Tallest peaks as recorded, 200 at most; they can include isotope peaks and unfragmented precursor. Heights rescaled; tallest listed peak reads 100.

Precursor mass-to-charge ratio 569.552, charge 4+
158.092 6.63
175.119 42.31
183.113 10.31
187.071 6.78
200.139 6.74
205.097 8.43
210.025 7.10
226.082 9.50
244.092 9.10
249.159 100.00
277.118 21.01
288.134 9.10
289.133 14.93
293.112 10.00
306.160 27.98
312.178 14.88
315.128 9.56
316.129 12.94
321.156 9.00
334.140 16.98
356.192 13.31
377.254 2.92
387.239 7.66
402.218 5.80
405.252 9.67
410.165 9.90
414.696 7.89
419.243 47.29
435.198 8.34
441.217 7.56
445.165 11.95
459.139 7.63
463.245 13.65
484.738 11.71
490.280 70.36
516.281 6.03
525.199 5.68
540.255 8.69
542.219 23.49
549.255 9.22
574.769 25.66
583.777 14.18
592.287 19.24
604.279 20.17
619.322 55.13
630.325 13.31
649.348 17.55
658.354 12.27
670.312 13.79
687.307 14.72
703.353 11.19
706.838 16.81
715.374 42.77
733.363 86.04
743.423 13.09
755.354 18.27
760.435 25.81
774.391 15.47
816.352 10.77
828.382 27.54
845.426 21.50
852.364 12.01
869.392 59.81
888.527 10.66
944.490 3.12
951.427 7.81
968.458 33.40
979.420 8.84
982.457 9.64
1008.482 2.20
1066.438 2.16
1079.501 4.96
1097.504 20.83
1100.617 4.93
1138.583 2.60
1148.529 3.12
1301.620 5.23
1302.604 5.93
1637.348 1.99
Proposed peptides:
* KYIQNIKPN[Deamidated]GGTNINEALMR - probable, 95%
Theoretical neutral mass: 2274.1791 Da
Backbone bonds with an ion: 12 of 19
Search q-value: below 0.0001
Observed mass: 2274.179 Da
Stretches of unproven order: K1-I3, Q4-I6, P8-N9, G10-T12
Fragment ions: 175.119 -> y(1) | 306.160 -> y(2) | 419.243 -> y(3) | 490.280 -> y(4) | 619.322 -> y(5) | 733.363 -> y(6) | 405.252 -> b(3) | 760.435 -> b(6) | 888.527 -> b(7) | 1100.617 -> b(9) | 658.354 -> b(12)++ | 715.374 -> b(13)++ | 158.092 -> y(1)-NH3 | 289.133 -> y(2)-NH3 | 402.218 -> y(3)-NH3 | 387.239 -> b(3)-H2O | 516.281 -> b(4)-NH3 | 630.325 -> b(5)-NH3 | 649.348 -> b(12)-H2O++ | 377.254 -> a(3) | 315.128 -> internal-NEA | 356.192 -> internal-IQN | 542.219 -> internal-PN[Deamidated]GGTN

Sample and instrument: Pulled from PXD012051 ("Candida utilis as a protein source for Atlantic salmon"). Sample: Salmo salar. The sample: material: blood plasma. Proteolytic enzyme: trypsin. The experiment used Q Exactive as its mass spectrometer.